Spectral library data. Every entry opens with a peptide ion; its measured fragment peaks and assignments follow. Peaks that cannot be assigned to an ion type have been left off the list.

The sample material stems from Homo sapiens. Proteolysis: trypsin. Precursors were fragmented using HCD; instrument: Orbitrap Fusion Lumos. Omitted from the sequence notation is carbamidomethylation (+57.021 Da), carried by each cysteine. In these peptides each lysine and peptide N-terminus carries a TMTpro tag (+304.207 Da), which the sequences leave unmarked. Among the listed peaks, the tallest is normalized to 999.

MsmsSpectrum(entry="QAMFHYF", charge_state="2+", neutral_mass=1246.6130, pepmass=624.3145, peak_list={
    110.0713: (896, "immonium H"),
    120.0807: (173, "immonium F"),
    136.0756: (181, "immonium Y"),
    166.0861: (13, "y1"),
    257.1393: (82, "internal FH-CO"),
    273.1342: (86, "internal HY-CO"),
    285.1342: (51, "internal FH"),
    301.1291: (118, "internal HY"),
    305.2142: (23, "whole tag"),
    329.1493: (75, "y2"),
    405.2780: (22, "a1"),
    416.1748: (12, "internal MFH"),
    433.2728: (141, "b1"),
    448.1975: (28, "y3-H2O"),
    460.2427: (110, "b5(2+)"),
    466.2080: (78, "y3"),
    476.3146: (28, "a2"),
    504.3099: (391, "b2"),
    607.3557: (69, "a3"),
    635.3503: (799, "b3"),
    754.4238: (238, "a4"),
    782.4185: (999, "b4"),
    815.3531: (13, "y6"),
    891.4841: (24, "a5"),
    919.4779: (27, "b5")
})
Confidence: 95%

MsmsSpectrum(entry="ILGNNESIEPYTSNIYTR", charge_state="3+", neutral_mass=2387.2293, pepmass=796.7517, peak_list={
    136.0758: (78, "immonium Y"),
    175.1189: (67, "y1"),
    233.1283: (135, "internal PY-CO"),
    261.1234: (46, "internal PY"),
    276.1665: (37, "y2"),
    305.2144: (39, "whole tag"),
    390.3038: (71, "a1"),
    418.2988: (424, "b1"),
    439.2299: (82, "y3"),
    531.3831: (320, "b2"),
    548.7748: (32, "y9-H2O(2+)"),
    552.3140: (33, "y4"),
    557.7801: (45, "y9(2+)"),
    588.4045: (138, "b3"),
    666.3568: (56, "y5"),
    676.3303: (30, "internal PYTSNI"),
    702.4473: (278, "b4"),
    753.3888: (136, "y6"),
    816.4902: (139, "b5"),
    854.4362: (228, "y7"),
    917.5369: (27, "a6"),
    945.5326: (141, "b6"),
    1004.5705: (31, "a7"),
    1014.5536: (263, "b7-H2O"),
    1017.4994: (143, "y8"),
    1032.5641: (200, "b7"),
    1096.5406: (30, "y9-H2O"),
    1097.5333: (45, "y9-NH3"),
    1114.5515: (999, "y9"),
    1145.6482: (41, "b8"),
    1225.5840: (57, "y10-H2O"),
    1226.5862: (62, "y10-H2O 13C"),
    1243.5950: (241, "y10"),
    1274.6909: (75, "b9"),
    1356.6781: (49, "y11"),
    1357.6813: (58, "y11 13C"),
    1443.7102: (49, "y12"),
    1444.7134: (71, "y12 13C")
})
Confidence: 99%

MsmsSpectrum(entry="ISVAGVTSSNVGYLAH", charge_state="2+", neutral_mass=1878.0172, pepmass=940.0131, peak_list={
    110.0711: (303, "immonium H"),
    136.0755: (120, "immonium Y"),
    156.0764: (999, "y1"),
    209.1027: (132, "y2-H2O"),
    227.1132: (549, "y2"),
    305.2141: (156, "whole tag"),
    340.1975: (128, "y3"),
    390.3029: (282, "a1"),
    418.2981: (789, "b1"),
    505.3308: (210, "b2"),
    560.2819: (181, "y5"),
    604.3968: (159, "b3"),
    675.4349: (288, "b4"),
    732.4568: (290, "b5"),
    803.5281: (75, "a6"),
    831.5251: (351, "b6"),
    860.4266: (78, "y8"),
    931.4975: (83, "prec-NH3(2+)"),
    932.5711: (140, "b7"),
    933.5761: (150, "b7 13C"),
    1220.6808: (143, "b10"),
    1221.6824: (195, "b10 13C")
})
Confidence: 99%